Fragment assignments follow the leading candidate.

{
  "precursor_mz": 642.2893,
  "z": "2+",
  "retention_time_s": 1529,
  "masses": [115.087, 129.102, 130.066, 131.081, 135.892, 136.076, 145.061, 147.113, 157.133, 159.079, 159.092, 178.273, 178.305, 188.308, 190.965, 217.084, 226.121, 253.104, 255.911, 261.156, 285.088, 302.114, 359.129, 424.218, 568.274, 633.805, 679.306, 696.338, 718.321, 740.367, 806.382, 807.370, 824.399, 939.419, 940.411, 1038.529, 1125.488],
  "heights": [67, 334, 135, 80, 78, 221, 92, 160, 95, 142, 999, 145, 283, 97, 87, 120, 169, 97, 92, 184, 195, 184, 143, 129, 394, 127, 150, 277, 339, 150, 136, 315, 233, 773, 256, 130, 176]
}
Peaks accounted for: y1-H2O (129.102) | a2 (131.081) | immonium Y (136.076) | int. GS (145.061) | y1 (147.113) | b2 (159.079) | immonium W (159.092) | y2 (261.156) | int. WD (302.114) | y3 (424.218) | y5 (568.274) | y6-NH3 (679.306) | y6 (696.338) | y7-H2O (806.382) | y7-NH3 (807.370) | y7 (824.399) | y8 (939.419) | y9 (1125.488)
Candidate: GTWDQQGSYNK (confident)
PTMs: none
Theoretical neutral mass: 1282.5578 Da
Intensity explained: 64%
Cleavages seen: 8 of 10
Precursor neutral mass: 1282.564 Da

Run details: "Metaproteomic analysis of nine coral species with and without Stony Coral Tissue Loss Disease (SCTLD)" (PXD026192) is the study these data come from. Sample details: organism: Colpophyllia natans; material: coral nubbin (tissue with skeleton). Digestion protease: trypsin. For these measurements the instrument was Orbitrap Fusion Lumos.